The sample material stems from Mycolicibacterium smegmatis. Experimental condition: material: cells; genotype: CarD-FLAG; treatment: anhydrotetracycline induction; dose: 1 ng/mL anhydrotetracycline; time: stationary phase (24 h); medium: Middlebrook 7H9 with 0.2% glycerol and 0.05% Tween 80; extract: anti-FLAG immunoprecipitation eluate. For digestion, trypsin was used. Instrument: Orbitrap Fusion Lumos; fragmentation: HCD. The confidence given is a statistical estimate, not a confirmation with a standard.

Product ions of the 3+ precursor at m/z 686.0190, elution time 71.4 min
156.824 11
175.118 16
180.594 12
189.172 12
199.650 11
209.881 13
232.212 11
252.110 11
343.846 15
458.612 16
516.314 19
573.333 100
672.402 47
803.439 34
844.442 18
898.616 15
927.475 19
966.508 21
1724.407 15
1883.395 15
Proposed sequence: LIDSGAIAADYYMVGILDR - 90%
Molecular formula: C92H146N22O29S; Theoretical neutral mass: 2055.0347 Da; Matched intensity: 60%; Cleavages seen: 7 of 18; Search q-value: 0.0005; Source protein: Serine-threonine protein kinase (MSMEG_2410, A0QV12); Taxon: Mycolicibacterium smegmatis; Measured neutral mass: 2055.035 Da; Order not shown by the fragments: L1-D10, I16-D18
Interpreted peaks: [(175.118, "y1"), (516.314, "y4"), (573.333, "y5"), (672.402, "y6"), (803.439, "y7"), (927.475, "b10"), (966.508, "y8")]